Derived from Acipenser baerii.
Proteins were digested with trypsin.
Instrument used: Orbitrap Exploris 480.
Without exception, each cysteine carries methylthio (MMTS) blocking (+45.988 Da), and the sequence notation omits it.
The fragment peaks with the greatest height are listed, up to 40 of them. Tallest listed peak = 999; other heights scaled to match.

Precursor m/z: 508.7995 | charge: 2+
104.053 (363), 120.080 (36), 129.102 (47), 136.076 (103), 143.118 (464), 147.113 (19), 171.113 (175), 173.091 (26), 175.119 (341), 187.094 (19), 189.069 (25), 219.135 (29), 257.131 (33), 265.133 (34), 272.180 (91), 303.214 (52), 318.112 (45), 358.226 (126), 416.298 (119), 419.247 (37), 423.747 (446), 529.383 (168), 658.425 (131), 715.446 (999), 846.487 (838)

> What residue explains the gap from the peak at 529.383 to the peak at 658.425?
That is a gap of 129.042, so it matches glutamate (E) (residue mass 129.043).

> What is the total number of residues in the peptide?
Length: 9 residues.

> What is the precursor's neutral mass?
Computed: 1015.584 Da. Method: (m/z − 1.00728) × 2.

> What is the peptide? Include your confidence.
GLMGEIIKR, high

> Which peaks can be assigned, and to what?
- 104.053: imm. M
- 143.118: a2
- 171.113: b2
- 175.119: y1
- 189.069: internal-MG
- 303.214: y2
- 318.112: internal-MGE
- 358.226: y6^2
- 416.298: y3
- 423.747: y7^2
- 529.383: y4
- 658.425: y5
- 715.446: y6
- 846.487: y7

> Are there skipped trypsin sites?
1, on the C-terminal side of K8.

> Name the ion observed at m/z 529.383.
The peak at m/z 529.383 is the ion y4, which here means the last 4 residues (IIKR), charge 1+.

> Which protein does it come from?
Nucleoside diphosphate kinase (EOD39_12762, A0A662YQC5, Acipenser ruthenus), residues 20 to 28; the same sequence is also encoded elsewhere (other genes: 3).

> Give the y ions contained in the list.
y1, y2, y3, y4, y5, y6 and y7.